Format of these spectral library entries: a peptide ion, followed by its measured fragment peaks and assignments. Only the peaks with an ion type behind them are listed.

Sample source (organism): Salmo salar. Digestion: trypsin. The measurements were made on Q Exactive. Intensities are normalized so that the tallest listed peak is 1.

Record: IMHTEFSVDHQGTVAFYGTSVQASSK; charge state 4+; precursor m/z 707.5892
200.102  0.149 int QA
217.136  0.071 a2
221.091  0.052 int YG
234.144  0.091 y2
299.171  0.079 int VQA
321.175  0.269 y3
374.201  0.068 y4-H2O
382.189  0.393 b3
386.204  0.057 int QGTV
392.214  0.432 y4
395.205  0.062 y8-H2O^2+
423.720  0.234 y9-H2O^2+
483.236  0.062 b4
502.257  0.145 y5-H2O
503.246  0.316 y5-NH3
520.272  0.573 y5
612.279  0.208 b5
619.342  0.404 y6
663.299  0.247 b11^2+
733.327  0.824 b13-H2O^2+
742.332  0.568 b13^2+
782.863  0.621 b14-H2O^2+
791.864  0.366 b14^2+
792.366  0.503 b14^2+ iso1
807.418  0.341 y8
818.382  0.300 b15-H2O^2+
827.389  0.992 b15^2+
846.428  0.482 y9-H2O
864.439  1.000 y9
900.919  0.185 b16^2+
1009.491  0.245 y10-H2O
1027.511  0.279 y10
1060.475  0.072 b9
1197.532  0.055 b10
Certainty: very high

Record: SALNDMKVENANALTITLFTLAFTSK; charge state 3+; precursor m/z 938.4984
159.077  0.221 b2
186.088  0.208 int NA
187.144  0.456 int LT-CO
197.129  0.137 int LT-H2O
215.139  0.388 int LT
228.134  0.147 int LN
234.145  0.312 y2
268.166  0.158 int ALT-H2O
272.161  0.229 b3
286.176  0.176 int ALT
335.192  0.588 y3
343.162  0.204 int LND
362.207  0.116 int TLF
371.167  0.120 int NANA
386.204  0.112 b4
433.243  0.132 int FTLA
464.246  0.132 y4-H2O
482.259  0.685 y4
501.235  0.166 b5
553.298  0.674 y5
587.279  0.155 b11^2+
632.269  0.148 b6
635.793  0.122 b12-NH3^2+
644.303  0.208 b12^2+
666.385  0.367 y6
671.307  0.250 b13-NH3^2+
679.822  0.841 b13^2+
727.368  0.152 b14-H2O^2+
760.358  0.120 b7
767.430  0.585 y7
778.381  0.193 b15-NH3^2+
786.891  0.094 b15^2+
787.391  0.154 b15^2+ iso1
859.435  0.315 b8
896.484  0.117 y8-H2O
914.499  1.000 y8
969.023  0.108 y18-H2O^2+
988.472  0.223 b9
1027.586  0.444 y9
1102.532  0.102 b10
1128.630  0.819 y10
1156.542  0.102 b11-NH3
1173.554  0.221 b11
1241.723  0.250 y11
1287.602  0.123 b12
1342.776  0.422 y12
1358.628  0.150 b13
Certainty: very high